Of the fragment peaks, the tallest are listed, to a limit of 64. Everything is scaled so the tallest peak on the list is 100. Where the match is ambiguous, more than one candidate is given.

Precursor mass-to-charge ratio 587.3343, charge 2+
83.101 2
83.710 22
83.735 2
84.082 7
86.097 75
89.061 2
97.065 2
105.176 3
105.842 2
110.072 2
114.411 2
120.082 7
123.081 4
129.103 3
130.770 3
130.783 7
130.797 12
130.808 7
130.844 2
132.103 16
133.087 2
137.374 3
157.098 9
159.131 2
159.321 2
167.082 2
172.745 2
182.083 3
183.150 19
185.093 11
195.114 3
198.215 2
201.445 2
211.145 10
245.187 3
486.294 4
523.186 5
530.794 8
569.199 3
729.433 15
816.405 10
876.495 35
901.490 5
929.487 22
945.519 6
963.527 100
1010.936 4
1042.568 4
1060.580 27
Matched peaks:
132.103	y1
245.187	y2
963.527	y8
1060.580	y9
211.145	b2
816.405	b7
929.487	b8
1042.568	b9
729.433	y6-H2O
945.519	y8-H2O
183.150	a2
901.490	a8
86.097	immonium L/I
Potential peptides:
1. LPICM(+15.99)LELLL: very likely, 90%
Elemental formula: C54H96N10O14S2
Theoretical neutral mass: 1172.6549 Da
Bond coverage: 5 of 9
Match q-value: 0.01
From protein: Putative adrenomedullin-5-like protein (ADM5, C9JUS6)
Taxon: Homo sapiens
Measured neutral mass: 1172.654 Da
Stretches of unproven order: I3-E7

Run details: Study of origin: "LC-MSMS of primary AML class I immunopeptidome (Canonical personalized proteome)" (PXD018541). The sample material stems from Homo sapiens. No protease was added before measurement. Instrument used: Q Exactive HF.